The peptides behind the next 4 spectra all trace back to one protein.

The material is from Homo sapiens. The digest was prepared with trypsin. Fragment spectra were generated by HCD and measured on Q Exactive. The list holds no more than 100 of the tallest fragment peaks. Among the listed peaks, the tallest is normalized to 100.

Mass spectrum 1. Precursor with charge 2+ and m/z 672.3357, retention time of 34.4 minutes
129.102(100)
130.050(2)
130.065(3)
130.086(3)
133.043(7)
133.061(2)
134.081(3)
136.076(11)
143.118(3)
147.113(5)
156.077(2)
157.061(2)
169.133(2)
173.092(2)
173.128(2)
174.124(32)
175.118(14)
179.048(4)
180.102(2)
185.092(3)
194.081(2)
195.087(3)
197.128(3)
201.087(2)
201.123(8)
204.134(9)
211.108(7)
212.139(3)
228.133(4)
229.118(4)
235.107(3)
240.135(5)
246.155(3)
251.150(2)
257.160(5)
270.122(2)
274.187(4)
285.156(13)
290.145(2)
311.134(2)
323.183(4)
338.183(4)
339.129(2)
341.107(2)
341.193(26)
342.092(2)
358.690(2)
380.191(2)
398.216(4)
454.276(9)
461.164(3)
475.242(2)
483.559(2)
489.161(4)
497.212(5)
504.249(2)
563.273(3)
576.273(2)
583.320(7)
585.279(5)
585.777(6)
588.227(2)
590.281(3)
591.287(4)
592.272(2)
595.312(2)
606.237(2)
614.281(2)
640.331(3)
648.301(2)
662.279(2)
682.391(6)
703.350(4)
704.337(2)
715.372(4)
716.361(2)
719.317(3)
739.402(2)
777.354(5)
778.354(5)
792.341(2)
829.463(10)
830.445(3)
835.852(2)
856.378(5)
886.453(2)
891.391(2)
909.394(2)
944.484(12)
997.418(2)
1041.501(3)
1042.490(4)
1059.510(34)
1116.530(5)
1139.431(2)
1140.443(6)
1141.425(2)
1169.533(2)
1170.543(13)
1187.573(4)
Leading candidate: (cam)-VQDDFVEIHGK - high
Marked peaks: a1 = 129.102, y1-NH3 = 130.086, y1 = 147.113, internal HG = 195.087, internal VE-CO = 201.123, y2 = 204.134, internal VE-H2O = 211.108, internal VE = 229.118, internal IH = 251.150, a2 = 257.160, b2 = 285.156, y3-H2O = 323.183, y3 = 341.193, internal EIH = 380.191, y4 = 454.276, y5 = 583.320, y10-H2O++ = 585.279, y10-NH3++ = 585.777, b10-H2O++ = 590.281, b5 = 662.279, y6 = 682.391, y7 = 829.463, y8 = 944.484, y9-H2O = 1041.501, y9-NH3 = 1042.490, y9 = 1059.510, y10-NH3 = 1170.543, y10 = 1187.573

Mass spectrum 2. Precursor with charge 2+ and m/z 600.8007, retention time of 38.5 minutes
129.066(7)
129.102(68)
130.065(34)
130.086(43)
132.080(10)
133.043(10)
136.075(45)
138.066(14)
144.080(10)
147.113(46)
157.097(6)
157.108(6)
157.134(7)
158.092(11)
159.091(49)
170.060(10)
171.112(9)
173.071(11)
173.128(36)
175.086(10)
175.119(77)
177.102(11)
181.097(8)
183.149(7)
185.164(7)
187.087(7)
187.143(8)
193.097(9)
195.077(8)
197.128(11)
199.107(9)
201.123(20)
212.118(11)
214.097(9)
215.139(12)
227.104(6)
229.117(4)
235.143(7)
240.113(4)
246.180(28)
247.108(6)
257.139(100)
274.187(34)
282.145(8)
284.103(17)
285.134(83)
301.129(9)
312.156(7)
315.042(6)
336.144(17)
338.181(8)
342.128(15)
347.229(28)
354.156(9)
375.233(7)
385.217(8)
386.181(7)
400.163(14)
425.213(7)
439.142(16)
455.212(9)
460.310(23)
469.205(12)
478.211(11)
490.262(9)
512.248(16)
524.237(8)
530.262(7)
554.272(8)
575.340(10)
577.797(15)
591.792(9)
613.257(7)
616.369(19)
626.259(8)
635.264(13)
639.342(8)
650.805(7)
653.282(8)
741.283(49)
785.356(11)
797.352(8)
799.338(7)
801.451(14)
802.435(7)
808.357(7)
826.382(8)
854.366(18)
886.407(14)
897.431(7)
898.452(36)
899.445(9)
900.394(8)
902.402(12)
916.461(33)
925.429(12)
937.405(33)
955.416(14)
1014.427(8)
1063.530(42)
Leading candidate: HFS(fo)PEDLTVK - high
Marked peaks: y1-H2O = 129.102, y1-NH3 = 130.086, y1 = 147.113, y2 = 246.180, a2 = 257.139, b2 = 285.134, internal S(fo)PE = 342.128, y3 = 347.229, b3 = 400.163, internal PEDL = 455.212, y4 = 460.310, b8-H2O++ = 469.205, b8++ = 478.211, y5 = 575.340, precursor-H2O++ = 591.792, b5 = 626.259, b6 = 741.283, b7 = 854.366, y8-H2O = 898.452, y8 = 916.461, b8-H2O = 937.405, b8 = 955.416, y9 = 1063.530

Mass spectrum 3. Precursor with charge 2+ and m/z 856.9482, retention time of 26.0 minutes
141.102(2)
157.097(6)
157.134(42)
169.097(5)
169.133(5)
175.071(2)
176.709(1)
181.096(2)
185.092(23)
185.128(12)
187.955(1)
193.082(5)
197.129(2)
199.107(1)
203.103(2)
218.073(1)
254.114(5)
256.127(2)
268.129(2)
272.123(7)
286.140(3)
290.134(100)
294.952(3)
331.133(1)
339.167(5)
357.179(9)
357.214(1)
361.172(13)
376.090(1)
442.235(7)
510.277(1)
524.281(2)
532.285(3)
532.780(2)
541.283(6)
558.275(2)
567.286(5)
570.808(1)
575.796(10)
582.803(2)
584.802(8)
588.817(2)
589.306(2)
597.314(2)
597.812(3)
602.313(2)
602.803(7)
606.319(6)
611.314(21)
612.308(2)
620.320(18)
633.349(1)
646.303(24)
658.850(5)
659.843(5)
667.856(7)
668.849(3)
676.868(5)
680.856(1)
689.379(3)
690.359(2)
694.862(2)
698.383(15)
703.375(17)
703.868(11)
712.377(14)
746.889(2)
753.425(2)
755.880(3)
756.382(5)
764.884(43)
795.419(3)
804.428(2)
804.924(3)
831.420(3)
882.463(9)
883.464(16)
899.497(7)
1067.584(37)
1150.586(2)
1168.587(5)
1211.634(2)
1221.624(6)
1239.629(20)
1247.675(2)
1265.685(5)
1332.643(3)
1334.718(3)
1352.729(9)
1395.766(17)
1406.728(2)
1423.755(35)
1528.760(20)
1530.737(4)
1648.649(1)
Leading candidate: AIPVSREEK(cam)PTSAPSS - high
Marked peaks: internal AP-CO = 141.102, internal PS-CO = 157.097, a2 = 157.134, internal AP = 169.097, internal PV-CO = 169.133, y2-H2O = 175.071, internal PT-H2O = 181.096, internal PS = 185.092, b2 = 185.128, y2 = 193.082, internal PV = 197.129, internal PT = 199.107, internal SAP = 256.127, internal PTS-H2O = 268.129, y3-H2O = 272.123, internal PTS = 286.140, y3 = 290.134, internal PTSA = 357.179, y4 = 361.172, b11++ = 633.349, y7 = 646.303, b12-H2O++ = 667.856, b12++ = 676.868, b13-H2O++ = 703.375, b13-NH3++ = 703.868, b13++ = 712.377, b7 = 753.425, y14-H2O++ = 755.880, y14-H2O++ isotope = 756.382, y14++ = 764.884, b15-H2O++ = 795.419, b15++ = 804.428, b15++ isotope = 804.924, y8 = 831.420, b8 = 882.463, b9 = 1067.584, b11-H2O = 1247.675, b11 = 1265.685, y12 = 1332.643, b12-H2O = 1334.718, b12 = 1352.729, a13 = 1395.766, b13-NH3 = 1406.728, b13 = 1423.755, y14 = 1528.760

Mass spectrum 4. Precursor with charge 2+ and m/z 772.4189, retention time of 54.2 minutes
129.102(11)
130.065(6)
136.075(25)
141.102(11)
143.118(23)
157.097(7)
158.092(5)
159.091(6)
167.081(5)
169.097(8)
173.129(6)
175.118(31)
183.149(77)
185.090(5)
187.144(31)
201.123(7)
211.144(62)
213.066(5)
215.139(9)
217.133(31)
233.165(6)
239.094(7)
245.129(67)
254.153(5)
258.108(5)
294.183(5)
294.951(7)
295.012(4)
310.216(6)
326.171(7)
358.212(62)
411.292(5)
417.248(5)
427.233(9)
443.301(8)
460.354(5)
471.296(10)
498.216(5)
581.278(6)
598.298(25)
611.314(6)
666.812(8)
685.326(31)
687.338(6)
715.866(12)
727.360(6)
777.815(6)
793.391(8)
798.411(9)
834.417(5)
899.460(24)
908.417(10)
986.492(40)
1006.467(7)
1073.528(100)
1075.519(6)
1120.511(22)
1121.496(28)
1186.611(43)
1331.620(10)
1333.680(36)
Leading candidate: LPFLSSTISPYYR - very high
Marked peaks: Imm-Y = 136.075, internal SP-CO = 157.097, y1-NH3 = 158.092, internal SP-H2O = 167.081, internal LS-CO = 173.129, y1 = 175.118, a2 = 183.149, internal SP = 185.090, internal TI-CO = 187.144, internal LS = 201.123, b2 = 211.144, internal TI = 215.139, internal PF-CO = 217.133, internal PF = 245.129, b3 = 358.212, a4 = 443.301, b4 = 471.296, y4-NH3 = 581.278, y4 = 598.298, y5 = 685.326, y12++ = 715.866, y6 = 798.411, y7 = 899.460, y8 = 986.492, y9 = 1073.528, y10 = 1186.611, y11 = 1333.680

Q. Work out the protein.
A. Alpha-crystallin A chain (CRYAA, P02489).

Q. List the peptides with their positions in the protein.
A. LPFLSSTISPYYR (37-49), HFSPEDLTVK (79-88), VQDDFVEIHGK (89-99), AIPVSREEKPTSAPSS (158-173).

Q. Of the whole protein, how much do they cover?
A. A total of 50 of 173 residues (29%).